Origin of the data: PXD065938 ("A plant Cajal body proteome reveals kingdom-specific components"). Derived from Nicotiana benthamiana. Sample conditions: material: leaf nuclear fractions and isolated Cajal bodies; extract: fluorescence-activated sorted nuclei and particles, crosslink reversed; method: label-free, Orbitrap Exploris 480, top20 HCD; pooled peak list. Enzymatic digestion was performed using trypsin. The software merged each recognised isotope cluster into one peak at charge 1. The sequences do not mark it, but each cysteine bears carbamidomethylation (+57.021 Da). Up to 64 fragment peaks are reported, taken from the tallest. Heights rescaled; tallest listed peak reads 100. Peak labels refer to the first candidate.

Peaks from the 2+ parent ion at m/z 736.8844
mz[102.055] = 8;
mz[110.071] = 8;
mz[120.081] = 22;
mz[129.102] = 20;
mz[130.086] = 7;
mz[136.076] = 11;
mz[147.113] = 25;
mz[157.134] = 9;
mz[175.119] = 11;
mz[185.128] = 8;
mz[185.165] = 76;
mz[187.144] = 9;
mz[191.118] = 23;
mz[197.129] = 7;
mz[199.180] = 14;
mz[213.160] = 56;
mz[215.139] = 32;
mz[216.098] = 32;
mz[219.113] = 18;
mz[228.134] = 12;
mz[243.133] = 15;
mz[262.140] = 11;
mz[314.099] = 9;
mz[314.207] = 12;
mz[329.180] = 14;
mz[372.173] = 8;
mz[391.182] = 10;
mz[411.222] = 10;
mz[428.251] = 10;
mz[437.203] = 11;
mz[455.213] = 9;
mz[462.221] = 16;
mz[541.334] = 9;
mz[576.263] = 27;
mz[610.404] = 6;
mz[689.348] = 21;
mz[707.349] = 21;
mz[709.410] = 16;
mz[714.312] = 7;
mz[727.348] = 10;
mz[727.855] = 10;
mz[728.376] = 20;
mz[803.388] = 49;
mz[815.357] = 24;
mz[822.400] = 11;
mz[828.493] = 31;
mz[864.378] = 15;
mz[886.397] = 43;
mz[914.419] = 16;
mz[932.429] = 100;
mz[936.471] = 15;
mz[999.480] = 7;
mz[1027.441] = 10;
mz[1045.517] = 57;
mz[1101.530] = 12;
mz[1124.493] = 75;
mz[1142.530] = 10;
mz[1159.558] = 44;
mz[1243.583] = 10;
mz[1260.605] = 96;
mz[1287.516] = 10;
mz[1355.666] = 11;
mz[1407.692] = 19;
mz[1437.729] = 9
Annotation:
* 147.113 = y1
* 262.140 = y2
* 391.182 = y3
* 462.221 = y4
* 576.263 = y5
* 689.348 = y6
* 803.388 = y7
* 932.429 = y8
* 1045.517 = y9
* 1159.558 = y10
* 1260.605 = y11
* 213.160 = b2
* 314.207 = b3
* 428.251 = b4
* 541.334 = b5
* 129.102 = y1-H2O
* 130.086 = y1-NH3
* 914.419 = y8-H2O
* 1142.530 = y10-NH3
* 1243.583 = y11-NH3
* 411.222 = b4-NH3
* 185.165 = a2
* 728.376 = p-NH3 2+
* 187.144 = int(LT-CO)
* 197.129 = int(LT-H2O)
* 215.139 = int(LT)
* 216.098 = int(TN)
* 228.134 = int(NL)
* 243.133 = int(LE)
* 329.180 = int(LTN)
* 102.055 = imm E
Sequence: VLTNLENLNAEDK (near certain, 99%)
Chemical formula: C62H105N17O24
Intensity explained: 62%
Cleavages seen: 11 of 12
Observed mass: 1471.754 Da